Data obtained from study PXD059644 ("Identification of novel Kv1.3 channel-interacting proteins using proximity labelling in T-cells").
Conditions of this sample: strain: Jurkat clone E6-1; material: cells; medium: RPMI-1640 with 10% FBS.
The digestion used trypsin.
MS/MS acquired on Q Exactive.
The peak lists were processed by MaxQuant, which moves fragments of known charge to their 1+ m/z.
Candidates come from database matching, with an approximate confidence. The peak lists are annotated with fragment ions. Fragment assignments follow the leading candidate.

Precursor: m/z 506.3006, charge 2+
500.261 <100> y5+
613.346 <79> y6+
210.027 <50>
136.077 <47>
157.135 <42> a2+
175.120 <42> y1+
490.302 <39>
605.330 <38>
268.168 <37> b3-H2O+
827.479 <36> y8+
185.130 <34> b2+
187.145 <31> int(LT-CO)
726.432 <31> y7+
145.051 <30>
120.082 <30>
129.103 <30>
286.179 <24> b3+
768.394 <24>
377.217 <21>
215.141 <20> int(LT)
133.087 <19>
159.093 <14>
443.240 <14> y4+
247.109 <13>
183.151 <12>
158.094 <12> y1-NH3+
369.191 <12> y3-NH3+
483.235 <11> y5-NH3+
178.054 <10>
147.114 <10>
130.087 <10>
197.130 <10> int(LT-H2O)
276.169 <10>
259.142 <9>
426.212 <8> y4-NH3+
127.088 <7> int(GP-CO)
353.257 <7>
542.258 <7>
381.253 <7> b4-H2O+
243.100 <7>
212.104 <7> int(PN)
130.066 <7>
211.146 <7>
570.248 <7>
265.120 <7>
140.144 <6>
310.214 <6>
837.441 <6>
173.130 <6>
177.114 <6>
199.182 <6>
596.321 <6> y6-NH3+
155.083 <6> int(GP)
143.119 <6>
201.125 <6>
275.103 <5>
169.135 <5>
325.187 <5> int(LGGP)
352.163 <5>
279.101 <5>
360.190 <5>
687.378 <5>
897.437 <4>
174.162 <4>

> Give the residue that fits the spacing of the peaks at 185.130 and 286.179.
Here the gap is 101.049, a match for threonine (T) with its residue mass of 101.048.

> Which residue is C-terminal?
Arginine [R].

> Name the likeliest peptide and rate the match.
ALTLLGGPNR
Probability: 0.99